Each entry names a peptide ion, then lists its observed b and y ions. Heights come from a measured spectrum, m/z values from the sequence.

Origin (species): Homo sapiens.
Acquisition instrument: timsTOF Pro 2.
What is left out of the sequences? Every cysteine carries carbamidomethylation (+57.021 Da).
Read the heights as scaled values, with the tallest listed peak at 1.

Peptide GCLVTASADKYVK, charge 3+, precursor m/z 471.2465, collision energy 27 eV
331.143 : 0.37 b3
362.205 : 0.53 y6²⁺
405.721 : 0.47 y7²⁺
409.245 : 0.29 y3
430.212 : 0.33 b4
441.240 : 0.41 y8²⁺
491.764 : 0.80 y9²⁺
537.340 : 0.25 y4
541.298 : 0.37 y10²⁺
583.779 : 0.61 b11²⁺
597.840 : 0.53 y11²⁺
652.366 : 0.33 y5
677.855 : 0.33 y12²⁺
723.404 : 0.16 y6
810.436 : 0.72 y7
881.473 : 1.00 y8
982.520 : 0.34 y9

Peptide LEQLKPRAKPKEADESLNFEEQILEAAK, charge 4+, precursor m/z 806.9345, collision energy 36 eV
243.134 : 0.56 b2
371.193 : 0.10 b3
418.230 : 0.62 y4
451.253 : 0.69 y8²⁺
484.277 : 0.41 b4
515.774 : 0.56 y9²⁺
531.314 : 0.86 y5
581.359 : 0.31 b10²⁺
589.309 : 0.60 y10²⁺
612.372 : 0.09 b5
644.398 : 0.60 y6
645.406 : 0.55 b11²⁺
646.330 : 0.54 y11²⁺
702.872 : 0.35 y12²⁺
709.928 : 0.60 b12²⁺
745.446 : 0.38 b13²⁺
772.456 : 0.44 y7
802.960 : 0.42 b14²⁺
865.525 : 0.05 b7
867.481 : 0.47 b15²⁺
901.499 : 0.55 y8
910.997 : 0.04 b16²⁺
967.539 : 1.00 b17²⁺
1024.560 : 0.50 b18²⁺
1030.542 : 0.84 y9
1064.657 : 0.25 b9
1098.095 : 0.37 b19²⁺
1145.084 : 0.18 y20²⁺
1162.616 : 0.34 b20²⁺
1177.610 : 0.33 y10
1227.137 : 0.25 b21²⁺
1291.167 : 0.18 b22²⁺
1291.653 : 0.56 y11
1404.737 : 0.31 y12

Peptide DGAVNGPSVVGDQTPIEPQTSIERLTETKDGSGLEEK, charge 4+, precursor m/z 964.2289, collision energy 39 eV
343.161 : 0.73 b4
405.198 : 0.60 y3
457.204 : 0.57 b5
514.226 : 0.07 b6
698.310 : 0.52 b8
719.357 : 0.62 y7
797.379 : 0.69 b9
896.447 : 1.00 b10
953.469 : 0.71 b11
962.479 : 0.73 y9
1068.496 : 0.37 b12
1174.085 : 0.81 y21²⁺
1224.604 : 0.28 b24²⁺
1279.153 : 0.60 y23²⁺
1297.602 : 0.66 b14
1329.677 : 0.91 y24²⁺

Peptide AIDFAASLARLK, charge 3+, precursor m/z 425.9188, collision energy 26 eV
487.335 : 0.92 y4
546.314 : 1.00 y10²⁺
600.419 : 0.75 y5
687.451 : 0.83 y6
758.488 : 0.26 y7
829.525 : 0.57 y8

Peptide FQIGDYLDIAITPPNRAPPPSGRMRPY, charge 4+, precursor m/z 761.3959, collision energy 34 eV
276.134 : 1.00 b2
389.218 : 0.47 b3
561.267 : 0.47 b5
614.816 : 0.62 y11²⁺
692.867 : 0.72 y12²⁺
724.330 : 0.42 b6
749.888 : 0.76 y13²⁺
798.415 : 0.40 y14²⁺
837.414 : 0.41 b7
846.941 : 0.81 y15²⁺
866.430 : 0.55 y7
897.465 : 0.46 y16²⁺
943.494 : 0.09 b17²⁺
954.007 : 0.57 y17²⁺
989.526 : 0.40 y18²⁺
1040.547 : 0.49 b19²⁺
1046.068 : 0.65 y19²⁺
1350.694 : 0.28 b12

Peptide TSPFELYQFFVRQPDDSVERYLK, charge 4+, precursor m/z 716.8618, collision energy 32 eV
433.208 : 0.47 b4
447.756 : 0.89 y7²⁺
505.269 : 1.00 y8²⁺
611.309 : 0.70 y10²⁺
708.404 : 0.51 y5
753.389 : 0.54 y12²⁺
807.472 : 0.59 y6
838.398 : 0.36 b7
876.457 : 0.66 y14²⁺
894.504 : 0.48 y7
949.992 : 0.64 y15²⁺
966.457 : 0.46 b8
1014.021 : 0.47 y16²⁺
1095.553 : 0.75 y17²⁺
1124.558 : 0.62 y9
1152.095 : 0.81 y18²⁺
1216.616 : 0.38 y19²⁺
1290.150 : 0.45 y20²⁺
1349.670 : 0.55 y11
1359.662 : 0.49 b11

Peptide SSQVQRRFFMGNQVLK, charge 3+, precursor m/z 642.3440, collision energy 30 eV
260.197 : 0.54 y2
359.265 : 0.35 y3
421.733 : 0.90 b7²⁺
487.324 : 0.31 y4
495.267 : 0.45 b8²⁺
568.802 : 0.46 b9²⁺
601.367 : 0.40 y5
620.337 : 0.38 y10²⁺
634.322 : 0.21 b10²⁺
658.388 : 0.33 y6
662.833 : 0.65 b11²⁺
719.854 : 0.47 b12²⁺
783.883 : 0.37 b13²⁺
789.429 : 0.14 y7
811.951 : 0.45 y13²⁺
833.418 : 1.00 b14²⁺
875.980 : 0.35 y14²⁺
889.960 : 0.77 b15²⁺
936.497 : 0.21 y8
1083.566 : 0.12 y9

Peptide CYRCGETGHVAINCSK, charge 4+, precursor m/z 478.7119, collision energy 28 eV
346.673 : 0.02 y6²⁺
394.175 : 0.35 y3
413.652 : 0.25 b6²⁺
464.737 : 0.32 y8²⁺
480.202 : 0.32 b3
492.687 : 0.23 b8²⁺
508.218 : 0.26 y4
543.772 : 0.15 y10²⁺
561.216 : 0.38 b9²⁺
610.750 : 0.29 b10²⁺
621.302 : 0.36 y5
646.269 : 0.28 b11²⁺
692.340 : 1.00 y6
697.254 : 0.10 b5
702.811 : 0.23 b12²⁺
791.408 : 0.42 y7
927.345 : 0.09 b7
928.467 : 0.19 y8
984.366 : 0.22 b8
985.488 : 0.13 y9

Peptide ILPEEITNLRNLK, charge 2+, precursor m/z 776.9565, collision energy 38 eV
374.240 : 1.00 y3
530.341 : 0.91 y4
582.313 : 0.64 b5
695.397 : 0.36 b6
757.468 : 0.61 y6
858.516 : 0.14 y7
971.600 : 0.50 y8
1100.642 : 0.50 y9
1229.685 : 0.37 y10
1326.738 : 0.71 y11
1406.800 : 0.18 b12

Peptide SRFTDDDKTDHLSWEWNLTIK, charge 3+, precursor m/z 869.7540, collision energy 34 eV
260.197 : 0.40 y2
588.372 : 0.17 y5
607.283 : 0.48 b5
659.787 : 0.62 b11²⁺
713.878 : 0.37 y11²⁺
716.329 : 0.60 b12²⁺
759.845 : 0.59 b13²⁺
774.451 : 0.35 y6
837.337 : 0.37 b7
885.962 : 0.64 y14²⁺
917.406 : 0.34 b15²⁺
943.476 : 0.61 y15²⁺
1000.989 : 1.00 y16²⁺
1176.605 : 0.49 y9
1181.507 : 0.14 b10
1182.561 : 0.62 y19²⁺
1289.689 : 0.33 y10
1426.748 : 0.27 y11

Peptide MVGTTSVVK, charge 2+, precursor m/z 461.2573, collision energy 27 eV
533.329 : 0.29 y5
634.377 : 0.32 y6
676.333 : 0.49 b7
691.398 : 1.00 y7
790.467 : 0.47 y8